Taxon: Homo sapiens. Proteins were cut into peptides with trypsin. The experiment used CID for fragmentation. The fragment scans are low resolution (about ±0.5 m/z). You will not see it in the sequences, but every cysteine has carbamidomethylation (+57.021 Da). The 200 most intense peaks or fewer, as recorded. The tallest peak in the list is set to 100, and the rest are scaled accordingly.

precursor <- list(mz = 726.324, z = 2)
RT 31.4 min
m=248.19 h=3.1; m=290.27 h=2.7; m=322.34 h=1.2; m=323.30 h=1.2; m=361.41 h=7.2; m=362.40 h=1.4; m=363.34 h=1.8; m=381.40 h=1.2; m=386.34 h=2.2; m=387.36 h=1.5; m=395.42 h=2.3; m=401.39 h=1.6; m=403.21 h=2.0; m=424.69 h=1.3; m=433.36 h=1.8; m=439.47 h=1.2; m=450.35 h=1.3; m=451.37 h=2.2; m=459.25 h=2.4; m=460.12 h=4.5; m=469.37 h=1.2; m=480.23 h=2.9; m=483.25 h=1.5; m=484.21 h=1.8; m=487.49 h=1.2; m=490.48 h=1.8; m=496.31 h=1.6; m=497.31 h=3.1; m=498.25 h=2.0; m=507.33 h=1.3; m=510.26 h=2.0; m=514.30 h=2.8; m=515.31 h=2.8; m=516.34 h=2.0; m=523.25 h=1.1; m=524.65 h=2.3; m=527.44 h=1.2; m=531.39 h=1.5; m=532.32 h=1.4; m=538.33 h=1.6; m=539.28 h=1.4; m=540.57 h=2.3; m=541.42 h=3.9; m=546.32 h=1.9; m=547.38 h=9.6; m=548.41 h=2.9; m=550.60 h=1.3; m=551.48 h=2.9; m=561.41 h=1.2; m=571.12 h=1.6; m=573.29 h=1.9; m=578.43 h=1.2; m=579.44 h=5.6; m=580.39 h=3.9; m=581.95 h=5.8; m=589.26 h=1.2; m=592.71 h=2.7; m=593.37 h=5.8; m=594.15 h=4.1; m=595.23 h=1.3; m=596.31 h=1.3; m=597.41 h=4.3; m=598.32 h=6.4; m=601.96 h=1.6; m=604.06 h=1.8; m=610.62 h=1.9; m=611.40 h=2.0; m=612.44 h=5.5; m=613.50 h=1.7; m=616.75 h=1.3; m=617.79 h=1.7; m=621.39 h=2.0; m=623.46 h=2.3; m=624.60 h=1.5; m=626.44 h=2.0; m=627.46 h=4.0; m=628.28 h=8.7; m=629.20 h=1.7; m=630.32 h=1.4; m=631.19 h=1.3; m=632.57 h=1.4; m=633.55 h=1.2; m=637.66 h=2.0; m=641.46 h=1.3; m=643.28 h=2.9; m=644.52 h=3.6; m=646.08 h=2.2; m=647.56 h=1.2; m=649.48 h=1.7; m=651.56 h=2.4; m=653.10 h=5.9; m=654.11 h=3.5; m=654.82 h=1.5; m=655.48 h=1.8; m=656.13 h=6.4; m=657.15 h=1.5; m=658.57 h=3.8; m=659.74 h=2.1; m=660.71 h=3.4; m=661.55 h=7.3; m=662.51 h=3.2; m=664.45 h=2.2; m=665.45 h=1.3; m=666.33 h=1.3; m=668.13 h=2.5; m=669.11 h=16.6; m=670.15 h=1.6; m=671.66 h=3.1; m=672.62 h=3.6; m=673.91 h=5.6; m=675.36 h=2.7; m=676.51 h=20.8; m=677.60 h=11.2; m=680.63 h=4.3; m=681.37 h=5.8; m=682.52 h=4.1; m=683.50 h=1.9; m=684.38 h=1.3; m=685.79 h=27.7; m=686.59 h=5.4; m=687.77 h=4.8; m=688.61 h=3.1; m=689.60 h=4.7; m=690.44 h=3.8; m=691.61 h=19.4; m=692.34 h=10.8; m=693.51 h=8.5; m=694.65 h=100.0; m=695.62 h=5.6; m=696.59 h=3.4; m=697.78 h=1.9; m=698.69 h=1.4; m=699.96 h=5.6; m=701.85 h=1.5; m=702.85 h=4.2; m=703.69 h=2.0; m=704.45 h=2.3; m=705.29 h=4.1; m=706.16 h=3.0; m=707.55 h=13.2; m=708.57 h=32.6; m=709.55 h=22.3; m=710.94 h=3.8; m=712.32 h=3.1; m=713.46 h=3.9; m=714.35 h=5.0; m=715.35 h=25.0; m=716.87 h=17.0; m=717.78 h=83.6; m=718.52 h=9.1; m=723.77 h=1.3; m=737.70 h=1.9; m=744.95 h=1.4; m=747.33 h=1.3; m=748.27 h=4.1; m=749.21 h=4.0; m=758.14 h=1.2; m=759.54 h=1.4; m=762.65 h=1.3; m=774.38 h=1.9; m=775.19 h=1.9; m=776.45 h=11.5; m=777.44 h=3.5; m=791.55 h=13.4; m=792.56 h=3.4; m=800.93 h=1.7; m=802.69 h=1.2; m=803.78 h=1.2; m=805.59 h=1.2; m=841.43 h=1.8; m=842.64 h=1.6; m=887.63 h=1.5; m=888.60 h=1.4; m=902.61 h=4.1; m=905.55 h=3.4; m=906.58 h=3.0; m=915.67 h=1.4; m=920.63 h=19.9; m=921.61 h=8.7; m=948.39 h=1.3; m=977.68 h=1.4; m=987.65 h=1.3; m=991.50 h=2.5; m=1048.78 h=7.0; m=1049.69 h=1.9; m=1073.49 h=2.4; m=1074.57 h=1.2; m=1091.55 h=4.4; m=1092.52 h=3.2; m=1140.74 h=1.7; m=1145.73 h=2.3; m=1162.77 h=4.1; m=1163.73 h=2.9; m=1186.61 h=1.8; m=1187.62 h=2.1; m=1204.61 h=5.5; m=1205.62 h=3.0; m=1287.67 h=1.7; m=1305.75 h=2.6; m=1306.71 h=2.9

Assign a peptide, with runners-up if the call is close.
[Formyl]-NM[Oxidation]NKEDEGEITK - 0.90

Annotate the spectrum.
* 290.27 = b2
* 361.41 = y3
* 362.40 = y3 13C
* 386.34 = b3-H2O
* 514.30 = b4-H2O
* 515.31 = b4-NH3
* 547.38 = y5
* 548.41 = y5 13C
* 658.57 = y6-H2O
* 659.74 = y6-H2O 13C
* 676.51 = y6
* 677.60 = y6 13C
* 717.78 = p-H2O 2+
* 776.45 = b6
* 777.44 = b6 13C
* 791.55 = y7
* 792.56 = y7 13C
* 902.61 = y8-H2O
* 905.55 = b7
* 920.63 = y8
* 921.61 = y8 13C
* 1073.49 = b9-H2O
* 1091.55 = b9
* 1092.52 = b9 13C
* 1145.73 = y10-NH3
* 1162.77 = y10
* 1163.73 = y10 13C
* 1187.62 = b10-NH3
* 1204.61 = b10
* 1205.62 = b10 13C
* 1305.75 = b11

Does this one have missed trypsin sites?
1, C-terminal to K4.

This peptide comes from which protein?
Tenascin (TNC, P24821), residues 748 to 759.

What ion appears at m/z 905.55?
m/z 905.55 corresponds to b7, i.e. the first 7 residues (NMNKEDE), charge 1+.